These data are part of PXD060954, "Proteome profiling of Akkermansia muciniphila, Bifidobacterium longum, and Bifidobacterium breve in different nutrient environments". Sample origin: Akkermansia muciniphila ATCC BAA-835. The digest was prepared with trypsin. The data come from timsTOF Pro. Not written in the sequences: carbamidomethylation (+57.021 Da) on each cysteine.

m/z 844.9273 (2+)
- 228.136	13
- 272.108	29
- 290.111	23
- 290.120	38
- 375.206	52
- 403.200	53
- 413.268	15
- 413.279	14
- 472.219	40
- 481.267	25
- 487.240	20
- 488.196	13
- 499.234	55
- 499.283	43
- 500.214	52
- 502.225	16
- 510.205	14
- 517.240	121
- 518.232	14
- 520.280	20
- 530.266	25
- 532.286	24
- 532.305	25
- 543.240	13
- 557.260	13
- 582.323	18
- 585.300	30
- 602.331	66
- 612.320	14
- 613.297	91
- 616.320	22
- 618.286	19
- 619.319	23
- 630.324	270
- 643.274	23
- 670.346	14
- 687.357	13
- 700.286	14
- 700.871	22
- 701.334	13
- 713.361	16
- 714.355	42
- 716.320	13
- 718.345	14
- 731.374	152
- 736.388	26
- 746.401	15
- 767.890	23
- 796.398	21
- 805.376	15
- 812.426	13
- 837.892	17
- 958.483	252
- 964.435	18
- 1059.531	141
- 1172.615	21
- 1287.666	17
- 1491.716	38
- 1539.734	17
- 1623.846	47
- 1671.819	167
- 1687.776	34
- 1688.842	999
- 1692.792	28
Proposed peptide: MSALNITPDDVSNAIK
Confidence: probable
Mods: none; Elemental formula: C71H121N19O26S; Explained intensity: 71%; Protein match: Transporter, hydrophobe/amphiphile efflux-1 (HAE1) family (Amuc_2030, B2UP69); Location: 193-208; Order not fixed by the main ion series: M1-A3, P8-D9, D10-V11, S12-K16
Annotation: 1688.842 [p]; 630.324 [b6]; 958.483 [y9]; 731.374 [b7]; 1059.531 [y10]; 517.240 [b5]; 613.297 [b6-NH3]; 602.331 [a6]; 499.234 [b5-H2O]; 403.200 [b4]; 375.206 [a4]; 500.214 [b5-NH3]; 714.355 [b7-NH3]; 290.120 [b3]; 272.108 [b3-H2O]; 530.266 [y10 2+]; 532.305 [y5]; 1172.615 [y11]; 713.361 [b7-H2O]; 746.401 [y7]; 612.320 [b6-H2O]